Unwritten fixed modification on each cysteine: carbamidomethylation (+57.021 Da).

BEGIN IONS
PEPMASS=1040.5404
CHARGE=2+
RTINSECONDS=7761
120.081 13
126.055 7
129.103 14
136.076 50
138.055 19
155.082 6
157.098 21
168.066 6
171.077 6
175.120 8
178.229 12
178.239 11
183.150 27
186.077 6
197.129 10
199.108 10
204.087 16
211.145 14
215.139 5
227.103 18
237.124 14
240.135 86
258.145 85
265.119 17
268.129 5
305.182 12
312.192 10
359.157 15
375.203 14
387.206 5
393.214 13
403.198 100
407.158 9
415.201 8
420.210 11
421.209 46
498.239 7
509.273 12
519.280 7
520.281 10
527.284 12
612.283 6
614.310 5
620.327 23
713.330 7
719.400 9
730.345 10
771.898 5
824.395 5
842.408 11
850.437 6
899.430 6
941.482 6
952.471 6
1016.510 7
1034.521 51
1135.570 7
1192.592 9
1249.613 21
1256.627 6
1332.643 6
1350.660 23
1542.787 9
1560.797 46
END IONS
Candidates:
- [Carbamyl]-ITYVPITGGTPSMVTVDGTK (confidence 90%)
Matched intensity: 75%; Bonds covered: 15 of 19; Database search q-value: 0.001; Species: Homo sapiens; Measured neutral mass: 2079.066 Da; Residues whose order the peaks leave open: P5-I6, P11-S12, G18-K20
Ions assigned: 129.103 a1; 136.076 Y immonium; 157.098 b1; 183.150 int. PI-CO; 197.129 int. VP; 199.108 int. TP; 211.145 int. PI; 215.139 int. IT; 237.124 int. TY-CO; 240.135 b2-H2O; 258.145 b2; 265.119 int. TY; 305.182 y3; 312.192 int. PIT; 393.214 a3; 403.198 b3-H2O; 415.201 int. PSMV; 420.210 y4; 421.209 b3; 519.280 y5; 520.281 b4; 527.284 int. PITGGT; 620.327 y6; 719.400 y7; 771.898 y16-H2O^2; 850.437 y8; 1016.510 y10-H2O; 1034.521 y10; 1135.570 y11; 1192.592 y12; 1249.613 y13; 1332.643 y14-H2O; 1350.660 y14; 1542.787 y16-H2O; 1560.797 y16

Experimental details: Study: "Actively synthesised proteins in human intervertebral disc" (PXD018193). organism=Homo sapiens. Digested with trypsin. Mass spectrometer Orbitrap Fusion Lumos, fragmentation HCD.